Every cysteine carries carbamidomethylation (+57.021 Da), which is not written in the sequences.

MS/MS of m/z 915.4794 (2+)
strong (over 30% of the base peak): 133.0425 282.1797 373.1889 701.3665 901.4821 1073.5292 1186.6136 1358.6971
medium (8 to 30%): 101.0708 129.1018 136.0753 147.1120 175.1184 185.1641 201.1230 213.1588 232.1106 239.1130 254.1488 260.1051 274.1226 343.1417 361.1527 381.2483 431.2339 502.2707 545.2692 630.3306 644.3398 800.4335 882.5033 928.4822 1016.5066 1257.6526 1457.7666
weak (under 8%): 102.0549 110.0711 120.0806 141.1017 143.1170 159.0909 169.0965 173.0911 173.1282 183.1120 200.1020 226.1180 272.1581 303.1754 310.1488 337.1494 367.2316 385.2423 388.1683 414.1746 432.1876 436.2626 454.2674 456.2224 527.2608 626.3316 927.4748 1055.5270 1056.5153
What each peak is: [(1073.5292, "y10"), (133.0425, "immonium C(cam)"), (373.1889, "b3"), (1186.6136, "y11"), (1358.6971, "y13"), (901.4821, "y8"), (701.3665, "y6"), (1257.6526, "y12"), (175.1184, "y1"), (213.1588, "b2"), (185.1641, "a2"), (232.1106, "CV-28 internal"), (502.2707, "y4"), (1016.5066, "y9"), (343.1417, "CVT-18 internal"), (254.1488, "VTA-18 internal"), (101.0708, "immonium Q"), (260.1051, "CV internal"), (361.1527, "CVT internal"), (431.2339, "y3"), (630.3306, "y5"), (274.1226, "LC internal"), (1457.7666, "y14"), (800.4335, "y7"), (644.3398, "b6"), (201.1230, "VT internal"), (432.1876, "CVTA internal"), (303.1754, "y2"), (183.1120, "VT-18 internal"), (272.1581, "VTA internal"), (626.3316, "b6-18"), (385.2423, "VTAL internal"), (173.0911, "TA internal"), (200.1020, "AQ internal"), (1055.5270, "y10-18"), (173.1282, "VT-28 internal")]
Proposed peptide: VLCVTALGDTVAQAQQR (confidence 80%); or VLCVTALGESVAQAQQR (confidence 20%)
Observed mass: 1828.944 Da

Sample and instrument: Proteins were digested with trypsin. Spectra were acquired by HCD fragmentation; the instrument was Q Exactive HF.